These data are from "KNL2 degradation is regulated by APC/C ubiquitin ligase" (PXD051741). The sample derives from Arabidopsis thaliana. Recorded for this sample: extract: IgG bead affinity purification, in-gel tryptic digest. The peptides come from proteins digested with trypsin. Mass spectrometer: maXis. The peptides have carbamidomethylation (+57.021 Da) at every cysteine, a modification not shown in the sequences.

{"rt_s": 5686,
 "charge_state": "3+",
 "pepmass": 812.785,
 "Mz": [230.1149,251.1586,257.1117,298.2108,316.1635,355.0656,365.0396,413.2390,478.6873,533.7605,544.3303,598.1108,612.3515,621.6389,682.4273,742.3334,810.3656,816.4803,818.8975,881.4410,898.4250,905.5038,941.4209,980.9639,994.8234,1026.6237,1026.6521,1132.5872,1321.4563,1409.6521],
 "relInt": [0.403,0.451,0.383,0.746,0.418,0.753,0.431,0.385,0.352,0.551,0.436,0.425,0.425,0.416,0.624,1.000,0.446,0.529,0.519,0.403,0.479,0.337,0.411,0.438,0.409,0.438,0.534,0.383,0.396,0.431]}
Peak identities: y6 (742.3334); b3 (298.2108); b7 (816.4803); y8 (898.4250); b9 (1026.6237)
Proposed peptide: LAIIEYIPLLASQLGVGFFDEK - 60%